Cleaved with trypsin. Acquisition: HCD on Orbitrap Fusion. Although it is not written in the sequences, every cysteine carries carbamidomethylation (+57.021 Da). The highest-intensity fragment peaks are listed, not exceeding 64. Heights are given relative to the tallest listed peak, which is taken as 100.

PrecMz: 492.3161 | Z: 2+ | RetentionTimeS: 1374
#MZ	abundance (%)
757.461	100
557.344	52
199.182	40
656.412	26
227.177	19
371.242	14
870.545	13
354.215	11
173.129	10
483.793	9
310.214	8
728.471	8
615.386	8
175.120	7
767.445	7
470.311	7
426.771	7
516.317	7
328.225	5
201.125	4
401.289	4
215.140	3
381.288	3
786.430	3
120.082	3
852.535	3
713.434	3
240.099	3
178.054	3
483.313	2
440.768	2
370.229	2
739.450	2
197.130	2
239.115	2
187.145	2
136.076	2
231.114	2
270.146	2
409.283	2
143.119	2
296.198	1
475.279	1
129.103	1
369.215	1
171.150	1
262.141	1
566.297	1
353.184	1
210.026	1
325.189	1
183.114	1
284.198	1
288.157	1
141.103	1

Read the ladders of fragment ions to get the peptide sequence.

The precursor, m/z 492.3161 with charge state 2+, has neutral mass 982.618 Da.

y series, C-terminal residue first, counted from water plus a proton (19.018):
y1 175.120: +156.102 = R
y3 371.242: +196.122 = a gap (could be P + V, in either order)
y4 470.311: +99.069 = V
y5 557.344: +87.033 = S
y6 656.412: +99.068 = V
y7 757.461: +101.049 = T
y8 870.545: +113.084 = L/I
Difference between MH+ and the last y ion: 113.08 = L/I

b series, N-terminal residue first, counted from a proton (1.007):
b2 227.177: +226.170 = possibly L/I + L/I
b3 328.225: +101.048 = T

That gives LLTVSV<gap 196.122>R; these steps do not settle the rest. L is written for L/I.

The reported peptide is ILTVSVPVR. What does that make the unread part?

Gap 196.122 -> PV (196.121)
Total: 982.618 Da calculated, 982.618 Da from the precursor.

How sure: high, 99%
Ion assignments:
173.129 → internal TV-CO
175.120 → y1
183.114 → internal TV-H2O
187.145 → internal LT-CO
197.130 → internal VP
199.182 → a2
201.125 → internal TV
215.140 → internal LT
227.177 → b2
270.146 → internal TVS-H2O
288.157 → internal TVS
296.198 → internal VPV
310.214 → b3-H2O
328.225 → b3
354.215 → y3-NH3
370.229 → y7-H2O 2+
371.242 → y3
409.283 → b4-H2O
426.771 → y8-H2O 2+
470.311 → y4
483.313 → precursor-H2O 2+
557.344 → y5
656.412 → y6
739.450 → y7-H2O
757.461 → y7
852.535 → y8-H2O
870.545 → y8